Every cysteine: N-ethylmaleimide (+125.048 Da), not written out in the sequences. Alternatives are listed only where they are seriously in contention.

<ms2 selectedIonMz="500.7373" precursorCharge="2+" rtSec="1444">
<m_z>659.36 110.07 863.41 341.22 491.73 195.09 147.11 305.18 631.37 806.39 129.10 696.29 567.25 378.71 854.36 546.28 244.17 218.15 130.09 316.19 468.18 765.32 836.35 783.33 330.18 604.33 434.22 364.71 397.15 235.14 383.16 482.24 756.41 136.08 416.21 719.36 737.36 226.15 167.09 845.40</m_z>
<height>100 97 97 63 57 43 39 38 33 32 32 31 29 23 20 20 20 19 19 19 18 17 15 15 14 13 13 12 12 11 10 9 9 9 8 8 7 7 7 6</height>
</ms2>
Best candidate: HGSDAVESAK
Posterior probability: 99%
Modifications: none
Elemental formula: C40H65N13O17
Bond coverage: 9 of 9
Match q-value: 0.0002
Termini: one end was not made by the enzyme
Peak assignments: imm(H) (110.07); y9 (863.41); precursor-H2O++ (491.73); b2 (195.09); y1 (147.11); y3 (305.18); y8 (806.39); y1-H2O (129.10); b7 (696.29); b6 (567.25); b9 (854.36); y2 (218.15); y1-NH3 (130.09); b5 (468.18); b8-H2O (765.32); b9-H2O (836.35); b8 (783.33); y6 (604.33); y4 (434.22); b4 (397.15); b8-H2O++ (383.16); y4-H2O (416.21); y7 (719.36); a2 (167.09); y9-H2O (845.40)

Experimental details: Organisms in this study: Yarrowia lipolytica and Rhodotorula toruloides. The sample: strain: IFO0880; material: cells; method: label-free data-dependent acquisition, Orbitrap Fusion Lumos. The digesting enzyme was trypsin. The fragmentation method was HCD.